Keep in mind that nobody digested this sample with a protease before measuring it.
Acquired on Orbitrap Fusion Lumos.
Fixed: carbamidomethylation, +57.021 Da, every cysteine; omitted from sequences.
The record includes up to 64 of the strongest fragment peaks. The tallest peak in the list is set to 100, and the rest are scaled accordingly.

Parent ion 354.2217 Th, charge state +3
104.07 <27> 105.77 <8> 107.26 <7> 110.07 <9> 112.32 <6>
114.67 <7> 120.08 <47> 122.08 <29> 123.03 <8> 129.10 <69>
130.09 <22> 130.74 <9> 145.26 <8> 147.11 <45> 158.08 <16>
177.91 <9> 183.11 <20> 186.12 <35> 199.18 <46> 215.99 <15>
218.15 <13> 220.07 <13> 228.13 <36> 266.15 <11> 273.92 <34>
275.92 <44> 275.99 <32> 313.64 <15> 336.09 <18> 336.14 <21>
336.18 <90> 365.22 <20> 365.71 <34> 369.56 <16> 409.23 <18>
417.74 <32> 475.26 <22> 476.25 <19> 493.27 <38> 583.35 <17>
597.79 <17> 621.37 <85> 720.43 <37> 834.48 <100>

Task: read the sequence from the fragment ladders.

The precursor is at m/z 354.2217, its charge is 3+, and its neutral mass is 1059.643 Da.

y ions: C-terminus first, starting mass water plus a proton (19.018):
y1 147.11: +128.09 = K
y2 218.15: +71.04 = A
y3 365.22: +147.07 = F
y4 493.27: +128.05 = Q
y5 621.37: +128.10 = K
y6 720.43: +99.06 = V
y7 834.48: +114.05 = N
Mass difference, last y ion to MH+: 226.17 = a mass that would fit L/I + L/I

Sequence with mass gaps: <226.17>NVKQFAK.

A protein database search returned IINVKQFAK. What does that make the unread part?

Gap 226.17 -> II (226.168)
Its calculated mass is 1059.644 Da, and the precursor gives 1059.643.

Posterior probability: 99%
Ion assignments: 834.48 [y(7)]; 621.37 [y(5)]; 129.10 [y(1)-18]; 120.08 [imm F]; 199.18 [a(2)]; 147.11 [y(1)]; 493.27 [y(4)]; 720.43 [y(6)]; 228.13 [internal IN]; 417.74 [y(7)^2+]; 130.09 [y(1)-17]; 475.26 [y(4)-18]; 183.11 [y(3)^2+]; 365.22 [y(3)]; 476.25 [y(4)-17]; 409.23 [y(7)-17^2+]; 218.15 [y(2)]